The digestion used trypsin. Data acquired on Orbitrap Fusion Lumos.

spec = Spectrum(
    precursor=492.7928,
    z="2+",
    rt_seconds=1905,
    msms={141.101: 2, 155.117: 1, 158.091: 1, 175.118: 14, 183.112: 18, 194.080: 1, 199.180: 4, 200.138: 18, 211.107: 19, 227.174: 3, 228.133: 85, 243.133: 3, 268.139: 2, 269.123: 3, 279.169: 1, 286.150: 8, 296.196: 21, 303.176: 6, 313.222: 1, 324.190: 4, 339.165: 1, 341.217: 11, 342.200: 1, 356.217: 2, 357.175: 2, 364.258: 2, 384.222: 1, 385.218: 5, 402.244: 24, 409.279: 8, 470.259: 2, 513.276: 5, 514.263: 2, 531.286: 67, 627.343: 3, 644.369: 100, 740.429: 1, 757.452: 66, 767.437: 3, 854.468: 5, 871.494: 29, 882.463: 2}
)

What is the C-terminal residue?
Arginine (R).

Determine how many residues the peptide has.
Residues: 8.

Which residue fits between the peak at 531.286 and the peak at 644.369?
Between the peaks lies a gap of 113.083, matching leucine or isoleucine (L/I), for which the residue mass is 113.084.

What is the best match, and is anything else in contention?
LNILEVQR, probability 99%

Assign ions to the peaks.
ion	m/z
y5	644.369
b2	228.133
y4	531.286
y6	757.452
y7	871.494
y3	402.244
b2-NH3	211.107
a2	200.138
y1	175.118
b3	341.217
y2-NH3	286.150
y2	303.176
y4-H2O	513.276
y7-NH3	854.468
y3-NH3	385.218
IL-CO internal	199.180
b3-NH3	324.190
LE internal	243.133
IL internal	227.174
y5-NH3	627.343
ILE internal	356.217
NILE internal	470.259
y4-NH3	514.263
EVQ internal	357.175
y1-NH3	158.091
a3	313.222
LEV internal	342.200
y6-NH3	740.429
EVQ-H2O internal	339.165

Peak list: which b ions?
b2 and b3.

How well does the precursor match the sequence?
With a calculated m/z of 492.7955, the error comes to -5.4 ppm.

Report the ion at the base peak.
m/z 644.369 is identified as y5, representing the last 5 residues (LEVQR), charge 1+.